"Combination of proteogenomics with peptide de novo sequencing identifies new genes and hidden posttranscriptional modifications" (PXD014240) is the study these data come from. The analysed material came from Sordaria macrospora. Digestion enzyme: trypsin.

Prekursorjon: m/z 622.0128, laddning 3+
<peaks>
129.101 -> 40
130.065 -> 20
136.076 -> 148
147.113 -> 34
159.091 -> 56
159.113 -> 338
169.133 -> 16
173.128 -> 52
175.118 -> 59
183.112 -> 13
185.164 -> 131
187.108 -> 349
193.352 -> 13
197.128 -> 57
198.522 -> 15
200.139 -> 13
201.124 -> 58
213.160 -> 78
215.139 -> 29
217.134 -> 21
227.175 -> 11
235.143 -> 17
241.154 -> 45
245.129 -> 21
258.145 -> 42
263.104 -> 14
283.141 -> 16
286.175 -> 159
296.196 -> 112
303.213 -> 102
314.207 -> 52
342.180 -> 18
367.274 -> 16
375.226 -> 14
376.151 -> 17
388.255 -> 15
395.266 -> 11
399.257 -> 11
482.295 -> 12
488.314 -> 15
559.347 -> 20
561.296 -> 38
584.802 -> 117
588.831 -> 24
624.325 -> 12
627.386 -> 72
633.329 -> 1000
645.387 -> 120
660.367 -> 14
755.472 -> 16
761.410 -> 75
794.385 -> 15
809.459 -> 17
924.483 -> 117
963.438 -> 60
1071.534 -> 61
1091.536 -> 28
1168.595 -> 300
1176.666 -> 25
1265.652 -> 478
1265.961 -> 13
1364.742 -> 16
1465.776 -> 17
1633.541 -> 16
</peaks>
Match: SVVITVPPFYTVEEKR
How sure: 99%
Mods: none
Chemical formula: C87H138N20O25
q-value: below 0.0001
Protein match: Uncharacterized protein (SMACR_08187, A0A8S8ZLK3)
Position in protein: 183-198
Species: Sordaria macrospora
Assignments:
<peaks>
129.101 -> 40 [n/a]
130.065 -> 20 [n/a]
136.076 -> 148 [immonium Y]
147.113 -> 34 [n/a]
159.091 -> 56 [n/a]
159.113 -> 338 [a2]
169.133 -> 16 [int VP-CO]
173.128 -> 52 [int TV-CO]
175.118 -> 59 [y1]
183.112 -> 13 [int TV-H2O]
185.164 -> 131 [int VI-CO]
187.108 -> 349 [b2]
193.352 -> 13 [n/a]
197.128 -> 57 [int VP]
198.522 -> 15 [n/a]
200.139 -> 13 [n/a]
201.124 -> 58 [int TV]
213.160 -> 78 [int VI]
215.139 -> 29 [int IT]
217.134 -> 21 [int PF-CO]
227.175 -> 11 [n/a]
235.143 -> 17 [n/a]
241.154 -> 45 [n/a]
245.129 -> 21 [int PF]
258.145 -> 42 [int EK]
263.104 -> 14 [n/a]
283.141 -> 16 [n/a]
286.175 -> 159 [b3]
296.196 -> 112 [int VIT-H2O]
303.213 -> 102 [y2]
314.207 -> 52 [int VIT]
342.180 -> 18 [int PPF]
367.274 -> 16 [n/a]
375.226 -> 14 [n/a]
376.151 -> 17 [n/a]
388.255 -> 15 [n/a]
395.266 -> 11 [n/a]
399.257 -> 11 [b4]
482.295 -> 12 [b5-H2O]
488.314 -> 15 [n/a]
559.347 -> 20 [n/a]
561.296 -> 38 [y4]
584.802 -> 117 [y9^2]
588.831 -> 24 [n/a]
624.325 -> 12 [y10-H2O^2]
627.386 -> 72 [n/a]
633.329 -> 1000 [y10^2]
645.387 -> 120 [n/a]
660.367 -> 14 [y5]
755.472 -> 16 [n/a]
761.410 -> 75 [y6]
794.385 -> 15 [n/a]
809.459 -> 17 [n/a]
924.483 -> 117 [y7]
963.438 -> 60 [n/a]
1071.534 -> 61 [y8]
1091.536 -> 28 [n/a]
1168.595 -> 300 [y9]
1176.666 -> 25 [n/a]
1265.652 -> 478 [y10]
1265.961 -> 13 [n/a]
1364.742 -> 16 [n/a]
1465.776 -> 17 [y12]
1633.541 -> 16 [n/a]
</peaks>